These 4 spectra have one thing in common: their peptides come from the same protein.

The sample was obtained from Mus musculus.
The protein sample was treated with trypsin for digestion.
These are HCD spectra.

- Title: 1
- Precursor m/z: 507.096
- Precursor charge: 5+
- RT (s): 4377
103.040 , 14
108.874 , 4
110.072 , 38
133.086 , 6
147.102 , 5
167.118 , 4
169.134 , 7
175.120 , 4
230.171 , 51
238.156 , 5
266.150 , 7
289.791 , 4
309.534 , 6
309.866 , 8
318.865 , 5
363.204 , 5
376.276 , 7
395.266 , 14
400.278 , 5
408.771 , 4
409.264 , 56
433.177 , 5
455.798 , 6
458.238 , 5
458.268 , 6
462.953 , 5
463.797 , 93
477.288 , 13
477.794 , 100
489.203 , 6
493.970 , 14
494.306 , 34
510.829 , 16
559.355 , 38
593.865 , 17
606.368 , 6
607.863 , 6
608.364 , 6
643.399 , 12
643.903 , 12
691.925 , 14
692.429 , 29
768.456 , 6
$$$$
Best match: [TMT6plex]-TEK[TMT6plex]HPPVS[Phospho]PGK[TMT6plex]TEK[TMT6plex]
Conf.: confident
Lower-ranked matches: none in contention
Ion assignments:
- immonium H, 110.072
- intact tag, 230.171
- b4^3, 318.865
- y1, 376.276
- b3^2, 409.264
- b4^2, 477.794
- y5^2, 510.829
- y6^2, 559.355
- y7-H3PO4^2, 593.865
- y3, 606.368
- y8-H3PO4^2, 643.399
- y8-H3PO4^2 13C, 643.903
- y9-H3PO4^2, 691.925

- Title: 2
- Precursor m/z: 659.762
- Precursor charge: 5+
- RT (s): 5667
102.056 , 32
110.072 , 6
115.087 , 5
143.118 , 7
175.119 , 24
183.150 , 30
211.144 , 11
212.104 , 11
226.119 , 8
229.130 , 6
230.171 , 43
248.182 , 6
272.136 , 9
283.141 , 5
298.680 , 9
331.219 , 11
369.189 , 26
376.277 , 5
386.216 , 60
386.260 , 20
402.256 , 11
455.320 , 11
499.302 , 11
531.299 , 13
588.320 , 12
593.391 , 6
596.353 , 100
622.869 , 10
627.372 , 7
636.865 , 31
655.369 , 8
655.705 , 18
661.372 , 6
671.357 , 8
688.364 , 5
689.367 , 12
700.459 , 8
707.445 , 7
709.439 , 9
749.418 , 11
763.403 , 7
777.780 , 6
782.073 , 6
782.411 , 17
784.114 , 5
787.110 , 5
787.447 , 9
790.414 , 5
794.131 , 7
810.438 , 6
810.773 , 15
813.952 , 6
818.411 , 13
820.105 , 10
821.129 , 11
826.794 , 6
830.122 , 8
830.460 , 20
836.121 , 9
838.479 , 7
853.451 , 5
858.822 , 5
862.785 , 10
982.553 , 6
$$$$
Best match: [TMT6plex]-TAEGTEPK[TMT6plex]PQGAIRS[Phospho]PQGLELPLPNR
Conf.: confident
Lower-ranked matches: none in contention
Ion assignments:
- immonium E, 102.056
- y1, 175.119
- LP-CO internal, 183.150
- LP internal, 211.144
- PN internal, 212.104
- PQ internal, 226.119
- intact tag, 230.171
- y2-NH3, 272.136
- PQG internal, 283.141
- y5^2, 298.680
- b1, 331.219
- y3-NH3, 369.189
- y3, 386.216
- b2, 402.256
- PK[TMT6plex] internal, 455.320
- y4, 499.302
- b3, 531.299
- b4, 588.320
- y5, 596.353
- b8^2, 636.865
- a5, 661.372
- b5-H2O, 671.357
- b5, 689.367
- y6, 709.439
- b10^2, 749.418
- b18^3, 782.073
- a6, 790.414
- b6, 818.411
- y7, 838.479
- b20^3, 862.785
- b15-H3PO4^2, 982.553

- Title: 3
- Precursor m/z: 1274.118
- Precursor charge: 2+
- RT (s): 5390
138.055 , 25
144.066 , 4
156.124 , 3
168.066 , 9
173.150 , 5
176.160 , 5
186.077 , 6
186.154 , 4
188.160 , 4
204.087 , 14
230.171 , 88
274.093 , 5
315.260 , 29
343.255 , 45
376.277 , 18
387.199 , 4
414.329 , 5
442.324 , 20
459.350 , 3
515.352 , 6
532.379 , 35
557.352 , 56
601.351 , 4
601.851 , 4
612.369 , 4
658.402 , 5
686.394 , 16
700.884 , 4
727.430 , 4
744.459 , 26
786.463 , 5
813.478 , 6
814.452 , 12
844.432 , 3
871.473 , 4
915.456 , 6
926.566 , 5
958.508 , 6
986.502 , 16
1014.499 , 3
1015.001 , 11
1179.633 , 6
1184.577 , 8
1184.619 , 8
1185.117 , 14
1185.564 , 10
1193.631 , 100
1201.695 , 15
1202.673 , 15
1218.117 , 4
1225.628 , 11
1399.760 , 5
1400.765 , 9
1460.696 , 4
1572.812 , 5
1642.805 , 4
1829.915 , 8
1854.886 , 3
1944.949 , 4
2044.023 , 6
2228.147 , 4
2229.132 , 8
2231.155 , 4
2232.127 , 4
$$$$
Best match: [TMT6plex]-IVDEQGDM[Oxidation]DFQIS[Phospho]PDRK[TMT6plex]
Conf.: confident
Lower-ranked matches: none in contention
Ion assignments:
- intact tag, 230.171
- a1, 315.260
- b1, 343.255
- y1, 376.277
- a2, 414.329
- b2, 442.324
- y2-NH3, 515.352
- y2, 532.379
- b3, 557.352
- y8-H3PO4^2, 601.351
- y8-H3PO4^2 13C, 601.851
- a4, 658.402
- b4, 686.394
- y4-NH3, 727.430
- y4, 744.459
- a5, 786.463
- y5-H3PO4, 813.478
- b5, 814.452
- b6, 871.473
- y6-H3PO4, 926.566
- a7, 958.508
- b7, 986.502
- y8-H3PO4, 1201.695

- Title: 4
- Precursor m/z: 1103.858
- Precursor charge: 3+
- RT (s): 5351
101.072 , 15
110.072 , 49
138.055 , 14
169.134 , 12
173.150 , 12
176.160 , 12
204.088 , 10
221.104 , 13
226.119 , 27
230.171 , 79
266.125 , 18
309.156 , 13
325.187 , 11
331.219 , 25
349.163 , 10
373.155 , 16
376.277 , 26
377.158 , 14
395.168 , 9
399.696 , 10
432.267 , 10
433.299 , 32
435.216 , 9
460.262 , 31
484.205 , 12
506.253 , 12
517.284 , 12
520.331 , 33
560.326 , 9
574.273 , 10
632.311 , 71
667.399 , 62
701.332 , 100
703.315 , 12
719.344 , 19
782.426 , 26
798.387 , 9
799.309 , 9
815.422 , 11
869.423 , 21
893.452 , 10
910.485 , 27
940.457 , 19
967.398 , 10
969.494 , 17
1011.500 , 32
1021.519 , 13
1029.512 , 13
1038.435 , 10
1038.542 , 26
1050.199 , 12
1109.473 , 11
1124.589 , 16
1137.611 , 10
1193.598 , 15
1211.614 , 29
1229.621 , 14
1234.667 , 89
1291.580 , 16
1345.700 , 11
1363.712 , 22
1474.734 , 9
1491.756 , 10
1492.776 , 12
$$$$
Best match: [TMT6plex]-TEGDS[Phospho]PAAALSPQM[Oxidation]HQEPVQQDFSGK[TMT6plex]
Conf.: confident
Lower-ranked matches: none in contention
Ion assignments:
- immonium Q, 101.072
- immonium H, 110.072
- PQ internal, 226.119
- intact tag, 230.171
- HQ internal, 266.125
- PVQ internal, 325.187
- b1, 331.219
- PQM[Oxidation] internal, 373.155
- y1, 376.277
- HQE-H2O internal, 377.158
- HQE internal, 395.168
- a2, 432.267
- y2, 433.299
- b2, 460.262
- b3, 517.284
- y3, 520.331
- b4, 632.311
- y4, 667.399
- b5-H3PO4, 701.332
- y5, 782.426
- b6-H3PO4, 798.387
- b5, 799.309
- b7-H3PO4, 869.423
- y6-NH3, 893.452
- y6, 910.485
- b8-H3PO4, 940.457
- b7, 967.398
- b9-H3PO4, 1011.500
- y7-NH3, 1021.519
- b8, 1038.435
- y7, 1038.542
- b9, 1109.473
- b10-H3PO4, 1124.589
- y8, 1137.611
- b11-H3PO4, 1211.614
- y9, 1234.667
- b11-H2O, 1291.580
- y10-H2O, 1345.700
- y10, 1363.712
- y11-NH3, 1474.734
- y11, 1491.756

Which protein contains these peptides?
Ankyrin-2 (Ank2, Q8C8R3).